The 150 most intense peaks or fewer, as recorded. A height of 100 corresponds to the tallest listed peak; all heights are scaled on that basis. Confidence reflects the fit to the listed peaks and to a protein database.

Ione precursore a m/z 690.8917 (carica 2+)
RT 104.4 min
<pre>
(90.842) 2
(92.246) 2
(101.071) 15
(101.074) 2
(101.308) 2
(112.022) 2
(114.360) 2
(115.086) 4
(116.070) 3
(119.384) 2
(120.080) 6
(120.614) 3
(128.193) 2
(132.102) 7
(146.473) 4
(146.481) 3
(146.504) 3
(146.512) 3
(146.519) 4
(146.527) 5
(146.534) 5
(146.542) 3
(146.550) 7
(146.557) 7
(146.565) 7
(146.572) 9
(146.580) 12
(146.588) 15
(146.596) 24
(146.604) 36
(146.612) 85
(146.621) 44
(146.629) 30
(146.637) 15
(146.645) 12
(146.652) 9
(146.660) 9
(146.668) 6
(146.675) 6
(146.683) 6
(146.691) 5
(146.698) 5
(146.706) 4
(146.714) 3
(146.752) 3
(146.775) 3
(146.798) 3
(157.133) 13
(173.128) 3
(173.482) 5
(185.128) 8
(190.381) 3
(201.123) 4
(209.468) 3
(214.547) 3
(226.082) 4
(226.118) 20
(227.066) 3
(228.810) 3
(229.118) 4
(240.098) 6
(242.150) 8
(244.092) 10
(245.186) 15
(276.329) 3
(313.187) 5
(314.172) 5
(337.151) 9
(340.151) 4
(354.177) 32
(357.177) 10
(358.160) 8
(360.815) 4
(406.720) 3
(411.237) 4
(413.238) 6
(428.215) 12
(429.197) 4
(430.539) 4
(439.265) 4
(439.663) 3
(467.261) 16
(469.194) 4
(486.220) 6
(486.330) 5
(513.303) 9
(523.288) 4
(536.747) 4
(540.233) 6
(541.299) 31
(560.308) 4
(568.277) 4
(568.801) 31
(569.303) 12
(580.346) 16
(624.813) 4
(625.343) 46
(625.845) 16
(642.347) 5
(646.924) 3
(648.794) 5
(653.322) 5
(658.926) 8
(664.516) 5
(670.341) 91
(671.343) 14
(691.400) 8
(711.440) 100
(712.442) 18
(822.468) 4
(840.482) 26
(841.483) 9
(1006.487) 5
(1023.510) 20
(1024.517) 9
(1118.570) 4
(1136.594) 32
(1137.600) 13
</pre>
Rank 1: ALQDLEPQQLLL (confidence 0.99)
Theoretical neutral mass: 1379.7660 Da; Bond coverage: 9 of 11; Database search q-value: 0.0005; Neutral mass: 1379.769 Da; Stretches of unproven order: A1-L2, P7-Q8
Peak assignments: 101.07 (imm. Q) | 132.10 (y1) | 157.13 (a2) | 185.13 (b2) | 245.19 (y2) | 313.19 (b3) | 340.15 (internal DLE-H2O) | 354.18 (internal PQQ) | 357.18 (internal LQD) | 358.16 (internal DLE) | 428.22 (b4) | 467.26 (internal PQQL) | 486.22 (internal QDLE) | 486.33 (y4) | 513.30 (a5) | 523.29 (b5-H2O) | 541.30 (b5) | 580.35 (internal PQQLL) | 642.35 (a6) | 670.34 (b6) | 671.34 (b6 iso1) | 711.44 (y6) | 712.44 (y6 iso1) | 822.47 (y7-H2O) | 840.48 (y7) | 841.48 (y7 iso1) | 1006.49 (b9-NH3) | 1023.51 (b9) | 1024.52 (b9 iso1) | 1136.59 (b10) | 1137.60 (b10 iso1)

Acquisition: Source species: Homo sapiens. Experimental condition: run type: fraction series; strain: SK-N-MC expressing HLA-A*02:01; material: cells; health: Ewing sarcoma; treatment: interferon gamma; dose: 100 IU/mL; time: 24 h; extract: HLA class I peptides (bb7.2 immunoprecipitation); fraction: 2. No digest: the peptides were measured without adding a protease. For these measurements the instrument was Orbitrap Fusion and fragmentation was done by HCD.